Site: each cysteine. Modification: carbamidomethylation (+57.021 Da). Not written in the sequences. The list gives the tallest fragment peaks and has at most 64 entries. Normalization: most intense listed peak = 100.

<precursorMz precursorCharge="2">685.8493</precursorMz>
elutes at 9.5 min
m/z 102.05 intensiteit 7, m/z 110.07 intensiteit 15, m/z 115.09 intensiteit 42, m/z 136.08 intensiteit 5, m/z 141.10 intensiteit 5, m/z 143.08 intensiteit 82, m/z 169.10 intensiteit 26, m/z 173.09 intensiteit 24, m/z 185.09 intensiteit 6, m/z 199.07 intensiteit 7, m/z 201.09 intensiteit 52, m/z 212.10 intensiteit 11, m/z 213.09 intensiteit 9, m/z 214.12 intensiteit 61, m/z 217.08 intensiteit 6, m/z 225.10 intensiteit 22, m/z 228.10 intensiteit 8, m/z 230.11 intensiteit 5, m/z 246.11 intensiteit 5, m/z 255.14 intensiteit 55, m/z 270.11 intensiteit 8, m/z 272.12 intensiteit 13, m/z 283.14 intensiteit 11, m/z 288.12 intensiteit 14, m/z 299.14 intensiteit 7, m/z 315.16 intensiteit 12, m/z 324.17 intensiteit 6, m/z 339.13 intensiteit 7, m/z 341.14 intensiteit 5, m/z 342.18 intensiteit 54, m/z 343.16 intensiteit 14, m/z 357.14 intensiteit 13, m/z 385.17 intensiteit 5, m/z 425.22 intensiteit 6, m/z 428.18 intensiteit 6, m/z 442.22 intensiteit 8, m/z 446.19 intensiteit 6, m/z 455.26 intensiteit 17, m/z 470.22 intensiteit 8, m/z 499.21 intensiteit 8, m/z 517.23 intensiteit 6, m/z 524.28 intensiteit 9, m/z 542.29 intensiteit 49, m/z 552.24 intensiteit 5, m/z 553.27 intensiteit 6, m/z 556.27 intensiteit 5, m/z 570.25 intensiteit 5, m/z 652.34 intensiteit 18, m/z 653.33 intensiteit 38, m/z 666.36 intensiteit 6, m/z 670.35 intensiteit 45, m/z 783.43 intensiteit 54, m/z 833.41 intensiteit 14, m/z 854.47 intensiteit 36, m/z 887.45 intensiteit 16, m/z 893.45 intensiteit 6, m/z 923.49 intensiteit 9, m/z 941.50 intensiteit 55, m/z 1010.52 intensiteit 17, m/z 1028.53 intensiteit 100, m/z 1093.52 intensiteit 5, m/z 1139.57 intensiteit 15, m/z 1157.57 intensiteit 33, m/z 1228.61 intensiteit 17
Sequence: AAAESSAIQSISHV (99%)
Modifications: none; Share of listed intensity explained: 83%; Cleavages seen: 11 of 13; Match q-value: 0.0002; Observed mass: 1369.684 Da
Peak assignments:
m/z 1028.53: y10
m/z 143.08: b2
m/z 214.12: b3
m/z 941.50: y9
m/z 255.14: y2
m/z 342.18: y3
m/z 783.43: y7
m/z 201.09: internal AE
m/z 542.29: y5
m/z 670.35: y6
m/z 115.09: a2
m/z 653.33: y6-NH3
m/z 854.47: y8
m/z 1157.57: y11
m/z 173.09: internal AE-CO
m/z 225.10: internal SH
m/z 652.34: y6-H2O
m/z 455.26: y4
m/z 1010.52: y10-H2O
m/z 1228.61: y12
m/z 110.07: imm H
m/z 1139.57: y11-H2O
m/z 343.16: b4
m/z 288.12: internal AES
m/z 272.12: internal AAE
m/z 315.16: a4
m/z 524.28: y5-H2O
m/z 923.49: y9-H2O
m/z 499.21: b6-H2O
m/z 228.10: internal SSA-H2O
m/z 270.11: internal AES-H2O
m/z 102.05: imm E
m/z 199.07: internal ES-H2O
m/z 217.08: internal ES
m/z 324.17: y3-H2O
m/z 517.23: b6
m/z 570.25: b7-H2O
m/z 246.11: internal SSA

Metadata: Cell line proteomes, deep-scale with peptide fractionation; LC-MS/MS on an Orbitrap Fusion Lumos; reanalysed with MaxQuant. enzyme=trypsin. Analysis was carried out on Orbitrap Fusion Lumos.